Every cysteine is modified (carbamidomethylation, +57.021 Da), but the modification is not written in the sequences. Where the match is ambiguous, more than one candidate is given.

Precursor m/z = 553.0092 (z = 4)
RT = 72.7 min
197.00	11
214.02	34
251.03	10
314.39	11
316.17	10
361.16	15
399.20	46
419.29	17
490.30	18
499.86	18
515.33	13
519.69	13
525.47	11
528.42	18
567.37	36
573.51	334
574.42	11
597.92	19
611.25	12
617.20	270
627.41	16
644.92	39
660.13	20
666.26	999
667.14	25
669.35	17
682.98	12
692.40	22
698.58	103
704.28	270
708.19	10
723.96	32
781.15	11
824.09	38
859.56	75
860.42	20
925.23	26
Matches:
- VNFMASLDHSM(ox)WFHAPFR, 98%
Molecular formula: C102H141N27O25S2; Precursor error: +2.0 ppm; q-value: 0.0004; Protein match: Acyl-coenzyme A thioesterase 8 (Acot8, P58137); Protein positions: 250-267; Neutral mass: 2208.008 Da
Interpreted peaks: y10²⁺ or y16³⁺ at 666.26 | y14³⁺ at 573.51 | y15³⁺ at 617.20 | y17³⁺ at 704.28 | y14²⁺ at 859.56 | y9³⁺ at 399.20 | y13²⁺ at 824.09 | b2 at 214.02 | y11²⁺ at 723.96 | y15²⁺ at 925.23

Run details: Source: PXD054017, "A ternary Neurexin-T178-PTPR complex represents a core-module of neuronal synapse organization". The study's record names Mus musculus and Rattus norvegicus. The digesting enzyme was trypsin. Method used for fragmentation: CID. The fragment scans are low resolution (about ±0.5 m/z).